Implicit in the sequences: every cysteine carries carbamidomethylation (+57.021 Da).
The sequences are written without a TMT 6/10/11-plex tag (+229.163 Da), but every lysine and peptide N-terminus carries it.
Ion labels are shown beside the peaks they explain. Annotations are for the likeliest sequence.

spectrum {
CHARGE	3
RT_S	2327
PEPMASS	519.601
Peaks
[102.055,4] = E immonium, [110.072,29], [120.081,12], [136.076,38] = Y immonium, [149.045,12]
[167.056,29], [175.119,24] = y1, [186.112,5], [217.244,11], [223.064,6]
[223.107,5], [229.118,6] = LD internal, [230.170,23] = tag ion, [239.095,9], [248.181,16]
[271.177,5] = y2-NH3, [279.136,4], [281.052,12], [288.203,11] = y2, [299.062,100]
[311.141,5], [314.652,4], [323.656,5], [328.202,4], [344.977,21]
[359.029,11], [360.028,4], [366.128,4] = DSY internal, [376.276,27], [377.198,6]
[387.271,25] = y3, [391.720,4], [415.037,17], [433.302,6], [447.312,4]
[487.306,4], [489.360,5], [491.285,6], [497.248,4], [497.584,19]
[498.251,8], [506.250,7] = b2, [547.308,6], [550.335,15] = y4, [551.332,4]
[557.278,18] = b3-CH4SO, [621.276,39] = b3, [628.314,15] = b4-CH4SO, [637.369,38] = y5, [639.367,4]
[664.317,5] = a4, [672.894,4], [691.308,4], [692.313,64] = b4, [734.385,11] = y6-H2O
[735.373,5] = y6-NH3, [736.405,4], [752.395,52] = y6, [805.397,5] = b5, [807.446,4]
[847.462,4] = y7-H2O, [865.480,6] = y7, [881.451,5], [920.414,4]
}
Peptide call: M[+15.9949]EDALDSYVIR, 0.99
PTMs: oxidation on M1; Elemental formula: C64[13C]4H110N15[15N]O23S; Calculated mass: 1555.7755 Da; Cleavages seen: 9 of 10; Source protein: Propionyl-CoA carboxylase alpha chain, mitochondrial (Pcca, P14882)

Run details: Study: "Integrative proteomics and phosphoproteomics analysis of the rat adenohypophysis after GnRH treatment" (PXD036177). This sample is of Rattus norvegicus origin. Recorded for this sample: material: adenohypophysis; multiplexed conditions: negative control and GnRH (gonadorelin) treated. For digestion, trypsin was used. Acquired on Q Exactive HF with HCD.